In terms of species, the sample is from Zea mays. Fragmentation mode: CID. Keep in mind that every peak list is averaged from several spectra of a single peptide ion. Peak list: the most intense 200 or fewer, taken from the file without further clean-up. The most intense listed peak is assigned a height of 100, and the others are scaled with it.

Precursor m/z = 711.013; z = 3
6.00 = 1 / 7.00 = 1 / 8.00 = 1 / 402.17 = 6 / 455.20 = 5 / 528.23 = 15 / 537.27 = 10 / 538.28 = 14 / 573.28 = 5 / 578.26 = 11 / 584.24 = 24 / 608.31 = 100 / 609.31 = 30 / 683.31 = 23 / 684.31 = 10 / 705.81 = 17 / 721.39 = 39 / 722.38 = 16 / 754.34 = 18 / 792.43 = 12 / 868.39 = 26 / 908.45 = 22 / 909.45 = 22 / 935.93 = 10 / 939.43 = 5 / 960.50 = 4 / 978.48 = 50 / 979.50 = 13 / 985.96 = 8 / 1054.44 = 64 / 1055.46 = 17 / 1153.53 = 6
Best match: SHVMEVAGGADVADAIAQFSR (0.99)
PTMs: none | Chemical formula: C90H143N27O31S | Matched intensity: 81% | Bond coverage: 12 of 20 | Residues whose order the peaks leave open: S1-M4, A13-D14, Q18-R21
Assignments: [(455.20, "b4"), (537.27, "y4"), (584.24, "b5"), (608.31, "y5"), (609.31, "y5 isotope"), (683.31, "b6"), (684.31, "b6 isotope"), (705.81, "b15++"), (721.39, "y6"), (722.38, "y6 isotope"), (754.34, "b7"), (792.43, "y7"), (868.39, "b9"), (939.43, "b10"), (978.48, "y9"), (979.50, "y9 isotope"), (1054.44, "b11"), (1055.46, "b11 isotope"), (1153.53, "b12")]